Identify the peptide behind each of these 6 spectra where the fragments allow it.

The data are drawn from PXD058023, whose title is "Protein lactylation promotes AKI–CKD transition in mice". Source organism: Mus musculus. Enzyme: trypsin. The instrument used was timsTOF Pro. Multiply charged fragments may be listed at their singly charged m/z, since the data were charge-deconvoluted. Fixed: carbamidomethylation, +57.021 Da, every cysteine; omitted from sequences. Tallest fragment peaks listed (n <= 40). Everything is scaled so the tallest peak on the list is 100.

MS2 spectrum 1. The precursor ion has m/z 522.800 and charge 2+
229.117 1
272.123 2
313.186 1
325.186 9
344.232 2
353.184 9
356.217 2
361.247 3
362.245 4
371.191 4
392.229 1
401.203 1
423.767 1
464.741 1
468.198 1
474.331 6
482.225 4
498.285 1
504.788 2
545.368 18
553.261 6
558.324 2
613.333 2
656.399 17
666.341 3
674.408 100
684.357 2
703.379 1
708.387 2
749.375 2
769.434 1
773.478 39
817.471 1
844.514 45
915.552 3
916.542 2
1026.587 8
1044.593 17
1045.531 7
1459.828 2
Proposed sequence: EAAVEALK[+86.0368]K
ID confidence: fairly confident, 85%
Molecular formula: C46H81N11O16 | Share of listed intensity explained: 83% | Organism: Mus musculus
Fragment matches:
m/z 229.117: VE internal
m/z 272.123: b3
m/z 353.184: b4-H2O
m/z 361.247: y2
m/z 371.191: b4
m/z 474.331: y3
m/z 482.225: b5-H2O
m/z 545.368: y4
m/z 553.261: b6-H2O
m/z 656.399: y5-H2O
m/z 666.341: b7-H2O
m/z 674.408: y5
m/z 684.357: b7
m/z 773.478: y6
m/z 844.514: y7
m/z 915.552: y8
m/z 1044.593: precursor

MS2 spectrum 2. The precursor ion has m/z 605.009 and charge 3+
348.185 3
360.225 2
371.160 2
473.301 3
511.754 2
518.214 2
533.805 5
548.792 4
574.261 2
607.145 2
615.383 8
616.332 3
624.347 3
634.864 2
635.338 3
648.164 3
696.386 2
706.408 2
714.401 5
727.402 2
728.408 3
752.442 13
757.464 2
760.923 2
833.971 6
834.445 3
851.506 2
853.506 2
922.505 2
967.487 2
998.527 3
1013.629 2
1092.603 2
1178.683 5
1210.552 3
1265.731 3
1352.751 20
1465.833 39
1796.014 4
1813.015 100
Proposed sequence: FK[+72.0211]LSSLDVVHAALVNK
ID confidence: fairly confident, 90%
Molecular formula: C83H137N21O24 | Share of listed intensity explained: 74% | Organism: Mus musculus
Fragment matches:
m/z 360.225: y3
m/z 473.301: y4
m/z 615.383: y6
m/z 624.347: y12-H2O(2+)
m/z 635.338: b5
m/z 727.402: b13(2+)
m/z 752.442: y7
m/z 833.971: b15(2+)
m/z 851.506: y8
m/z 1178.683: y11
m/z 1265.731: y12
m/z 1352.751: y13
m/z 1465.833: y14
m/z 1813.015: precursor

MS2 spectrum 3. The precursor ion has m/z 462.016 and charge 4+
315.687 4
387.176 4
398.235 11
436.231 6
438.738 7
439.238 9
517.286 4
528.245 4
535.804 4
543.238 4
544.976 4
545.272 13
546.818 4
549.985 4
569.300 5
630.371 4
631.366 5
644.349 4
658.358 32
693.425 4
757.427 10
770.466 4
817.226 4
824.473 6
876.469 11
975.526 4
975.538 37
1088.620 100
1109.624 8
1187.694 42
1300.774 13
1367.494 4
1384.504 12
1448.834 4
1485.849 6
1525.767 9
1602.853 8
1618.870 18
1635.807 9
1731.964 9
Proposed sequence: LLGNM[+15.9949]IVIVLGHHLGKD
ID confidence: confident, 99%
Molecular formula: C83H141N23O22S | Share of listed intensity explained: 71%
Fragment matches:
m/z 398.235: b4
m/z 438.738: y8(2+)
m/z 528.245: b5-NH3
m/z 535.804: y10-H2O(2+)
m/z 545.272: b5
m/z 569.300: y5
m/z 658.358: b6
m/z 693.425: b7-CH4SO
m/z 757.427: b7
m/z 876.469: y8
m/z 975.538: y9
m/z 1088.620: y10
m/z 1187.694: y11
m/z 1300.774: y12
m/z 1618.870: y15
m/z 1731.964: y16

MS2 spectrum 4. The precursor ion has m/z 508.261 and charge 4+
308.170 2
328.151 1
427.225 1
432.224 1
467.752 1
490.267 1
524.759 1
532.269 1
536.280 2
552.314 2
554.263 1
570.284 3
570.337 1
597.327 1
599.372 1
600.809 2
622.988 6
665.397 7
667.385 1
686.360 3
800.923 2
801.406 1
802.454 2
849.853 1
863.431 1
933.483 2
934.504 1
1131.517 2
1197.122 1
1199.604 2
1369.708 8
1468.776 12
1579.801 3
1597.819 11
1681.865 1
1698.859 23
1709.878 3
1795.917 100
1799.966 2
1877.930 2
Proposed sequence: YAPTEVGLHEMHIK[+86.0368]YR
ID confidence: fairly confident, 90%
Molecular formula: C92H140N24O26S | Share of listed intensity explained: 82% | Organism: Mus musculus
Fragment matches:
m/z 308.170: GLH internal
m/z 328.151: PTE internal
m/z 490.267: y11(3+)
m/z 552.314: y3
m/z 597.327: PTEVGL internal
m/z 622.988: y15(3+)
m/z 665.397: y4
m/z 802.454: y5
m/z 1199.604: y8
m/z 1369.708: y10
m/z 1468.776: y11
m/z 1579.801: y12-H2O
m/z 1597.819: y12
m/z 1698.859: y13
m/z 1795.917: y14

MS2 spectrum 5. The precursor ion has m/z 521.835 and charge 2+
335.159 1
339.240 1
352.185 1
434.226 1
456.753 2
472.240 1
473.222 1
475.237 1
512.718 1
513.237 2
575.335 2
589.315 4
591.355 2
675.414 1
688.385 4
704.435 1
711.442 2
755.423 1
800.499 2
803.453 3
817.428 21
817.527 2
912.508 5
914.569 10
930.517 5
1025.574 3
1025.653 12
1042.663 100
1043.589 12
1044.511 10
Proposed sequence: KPLIVFTPK
ID confidence: leaning, 70%
Fragment matches:
m/z 339.240: b3
m/z 591.355: y5
m/z 704.435: y6
m/z 800.499: y7-NH3
m/z 817.527: y7
m/z 914.569: y8
m/z 1042.663: precursor

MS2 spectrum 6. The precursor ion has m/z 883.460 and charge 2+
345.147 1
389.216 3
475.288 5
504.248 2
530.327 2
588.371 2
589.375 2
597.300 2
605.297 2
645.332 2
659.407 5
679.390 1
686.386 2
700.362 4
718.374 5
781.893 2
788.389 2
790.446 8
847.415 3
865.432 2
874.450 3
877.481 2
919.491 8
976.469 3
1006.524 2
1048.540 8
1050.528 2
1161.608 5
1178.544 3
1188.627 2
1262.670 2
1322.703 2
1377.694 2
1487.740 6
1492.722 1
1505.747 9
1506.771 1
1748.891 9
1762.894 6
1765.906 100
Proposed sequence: FLQDTIEEMALK[+86.0368]NK
ID confidence: fairly confident, 90%
Molecular formula: C78H128N18O26S | Share of listed intensity explained: 81% | Organism: Mus musculus
Fragment matches:
m/z 389.216: b3
m/z 475.288: y3
m/z 504.248: b4
m/z 588.371: y4
m/z 605.297: b5
m/z 659.407: y5
m/z 700.362: b6-H2O
m/z 718.374: b6
m/z 790.446: y6
m/z 847.415: b7
m/z 874.450: precursor-H2O(2+)
m/z 919.491: y7
m/z 976.469: b8
m/z 1048.540: y8
m/z 1161.608: y9
m/z 1178.544: b10
m/z 1262.670: y10
m/z 1377.694: y11
m/z 1487.740: b12-H2O
m/z 1505.747: b12
m/z 1765.906: precursor